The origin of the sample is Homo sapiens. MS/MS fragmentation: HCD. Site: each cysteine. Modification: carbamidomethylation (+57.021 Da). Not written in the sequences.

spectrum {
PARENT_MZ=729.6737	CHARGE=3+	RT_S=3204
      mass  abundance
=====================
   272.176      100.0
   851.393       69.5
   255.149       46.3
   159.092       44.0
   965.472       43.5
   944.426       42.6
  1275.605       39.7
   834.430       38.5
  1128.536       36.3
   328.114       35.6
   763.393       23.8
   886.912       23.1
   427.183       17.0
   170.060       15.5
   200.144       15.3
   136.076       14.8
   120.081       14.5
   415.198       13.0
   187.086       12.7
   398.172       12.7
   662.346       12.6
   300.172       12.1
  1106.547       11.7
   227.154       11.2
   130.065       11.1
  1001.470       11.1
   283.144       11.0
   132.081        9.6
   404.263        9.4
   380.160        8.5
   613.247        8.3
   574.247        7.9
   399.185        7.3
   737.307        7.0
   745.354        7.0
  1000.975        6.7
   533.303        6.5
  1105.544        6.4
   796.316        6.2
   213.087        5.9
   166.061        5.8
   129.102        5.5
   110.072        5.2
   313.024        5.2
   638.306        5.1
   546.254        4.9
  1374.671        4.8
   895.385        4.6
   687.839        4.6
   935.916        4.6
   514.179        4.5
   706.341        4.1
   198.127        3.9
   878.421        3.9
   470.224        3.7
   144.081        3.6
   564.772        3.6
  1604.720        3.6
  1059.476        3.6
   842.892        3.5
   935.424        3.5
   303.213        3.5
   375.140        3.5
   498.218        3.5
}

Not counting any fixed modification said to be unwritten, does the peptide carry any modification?
No, none to report.

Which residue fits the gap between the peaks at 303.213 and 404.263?
The gap comes to 101.050. The residue that fits is threonine (T), residue mass 101.048.

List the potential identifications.
#1 WIDAPDDVFYMATEETRK (prob. 99%)

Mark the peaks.
mz,ion
303.21,y2
404.26,y3
533.30,y4
662.35,y5
763.39,y6
834.43,y7
965.47,y8
1128.54,y9
564.77,y9^2
1275.61,y10
638.31,y10^2
1374.67,y11
687.84,y11^2
745.35,y12^2
1604.72,y13
851.39,y14^2
886.91,y15^2
944.43,y16^2
1000.98,y17^2
300.17,b2
415.20,b3
1059.48,b9
129.10,y1-H2O
935.42,y16-H2O^2
935.92,y16-NH3^2
272.18,a2
213.09,int PD
328.11,int PDD
427.18,int PDDV
574.25,int PDDVF
120.08,imm. F
136.08,imm. Y
159.09,imm. W
1001.47,y17^2 iso1

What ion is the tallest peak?
The annotation at m/z 272.176 is a2, which stands for the first 2 residues (WI), charge 1+, minus CO.

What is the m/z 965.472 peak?
The identity of the m/z 965.472 peak is y8: the last 8 residues (MATEETRK), charge 1+.

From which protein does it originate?
Metastasis-associated protein MTA1 (MTA1, Q13330), residues 650 to 667.